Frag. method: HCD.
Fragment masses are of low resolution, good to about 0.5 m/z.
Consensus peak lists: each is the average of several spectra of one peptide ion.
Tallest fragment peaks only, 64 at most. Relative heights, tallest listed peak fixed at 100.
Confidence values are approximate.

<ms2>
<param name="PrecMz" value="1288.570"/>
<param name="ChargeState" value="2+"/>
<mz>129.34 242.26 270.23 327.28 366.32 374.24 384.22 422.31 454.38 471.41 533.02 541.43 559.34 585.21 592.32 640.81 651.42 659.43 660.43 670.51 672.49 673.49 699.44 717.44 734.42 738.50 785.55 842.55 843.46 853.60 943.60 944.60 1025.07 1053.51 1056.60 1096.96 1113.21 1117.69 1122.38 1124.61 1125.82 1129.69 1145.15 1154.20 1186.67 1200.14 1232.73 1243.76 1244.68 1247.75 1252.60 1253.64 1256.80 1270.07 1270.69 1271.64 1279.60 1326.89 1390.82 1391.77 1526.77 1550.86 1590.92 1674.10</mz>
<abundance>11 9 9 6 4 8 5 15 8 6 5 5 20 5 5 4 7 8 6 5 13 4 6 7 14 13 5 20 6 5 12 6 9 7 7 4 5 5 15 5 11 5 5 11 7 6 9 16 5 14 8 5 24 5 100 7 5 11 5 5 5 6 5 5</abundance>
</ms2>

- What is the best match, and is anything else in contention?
    [Acetyl]-AGVGGSGGGGGDDAEM[Oxidation]GGWTGLLHSSTK | very strong, 99%

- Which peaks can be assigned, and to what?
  {"422.31": "y4", "559.34": "y5", "672.49": "y6", "785.55": "y7", "842.55": "y8", "943.60": "y9", "1129.69": "y10", "1186.67": "y11", "1243.76": "y12", "1390.82": "y13", "1590.92": "y15", "1025.07": "y21(2+)", "1053.51": "y22(2+)", "1096.96": "y23(2+)", "1125.82": "y24(2+)", "1154.20": "y25(2+)", "270.23": "b3", "327.28": "b4", "384.22": "b5", "471.41": "b6", "585.21": "b8", "699.44": "b10", "541.43": "y5-18", "1145.15": "y25-18(2+)", "366.32": "b5-18", "738.50": "b11-18", "242.26": "a3", "1279.60": "p-18(2+)", "673.49": "y6 isotope", "944.60": "y9 isotope", "1244.68": "y12 isotope", "1391.77": "y13 isotope"}